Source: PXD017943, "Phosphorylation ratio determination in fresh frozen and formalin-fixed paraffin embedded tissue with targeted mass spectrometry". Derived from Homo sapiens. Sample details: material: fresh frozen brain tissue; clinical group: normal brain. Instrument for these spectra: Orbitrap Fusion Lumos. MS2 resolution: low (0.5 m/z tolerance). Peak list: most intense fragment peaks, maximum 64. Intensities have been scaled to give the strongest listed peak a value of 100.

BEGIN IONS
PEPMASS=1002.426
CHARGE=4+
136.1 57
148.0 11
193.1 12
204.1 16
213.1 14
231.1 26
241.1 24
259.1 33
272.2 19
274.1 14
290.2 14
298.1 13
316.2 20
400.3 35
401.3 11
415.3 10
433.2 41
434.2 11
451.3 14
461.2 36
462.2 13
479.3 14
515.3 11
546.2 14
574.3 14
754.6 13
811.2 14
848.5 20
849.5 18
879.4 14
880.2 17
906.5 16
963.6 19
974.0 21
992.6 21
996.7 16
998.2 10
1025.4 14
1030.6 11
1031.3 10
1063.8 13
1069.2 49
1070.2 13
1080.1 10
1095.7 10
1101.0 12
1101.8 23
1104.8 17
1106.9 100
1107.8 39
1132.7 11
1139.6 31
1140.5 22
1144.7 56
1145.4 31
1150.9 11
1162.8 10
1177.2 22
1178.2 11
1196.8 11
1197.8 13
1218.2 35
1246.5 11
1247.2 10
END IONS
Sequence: EEGYILDDSHC(+57.02)VVS(+79.97)DSEAYHLGQEETDWFDKPR
Confidence: 0.35
Other contenders: EEGYILDDSHC(+57.02)VVSDS(+79.97)EAYHLGQEETDWFDKPR (confidence 0.30); EEGYILDDS(+79.97)HC(+57.02)VVSDSEAYHLGQEETDWFDKPR (confidence 0.20); EEGYILDDSHC(+57.02)VVSDSEAY(+79.97)HLGQEETDWFDKPR (confidence 0.10)
Peak labels for the first candidate: y2 at 272.2, y3 at 400.3, y4 at 515.3, y6 at 848.5, y7 at 963.6, y12^2 at 754.6, y16^2 at 996.7, y18^2 at 1104.8, y27^3 at 1101.8, y28^3 at 1139.6, y29^3 at 1177.2, b2 at 259.1, b3 at 316.2, b4 at 479.3, b2-H2O at 241.1, b3-H2O at 298.1, b4-H2O at 461.2, b5-H2O at 574.3, b20-H3PO4^2 at 1145.4, a2 at 231.1, p-H2O^4 at 998.2, Imm-Y at 136.1, y3 iso1 at 401.3, b4-H2O iso1 at 462.2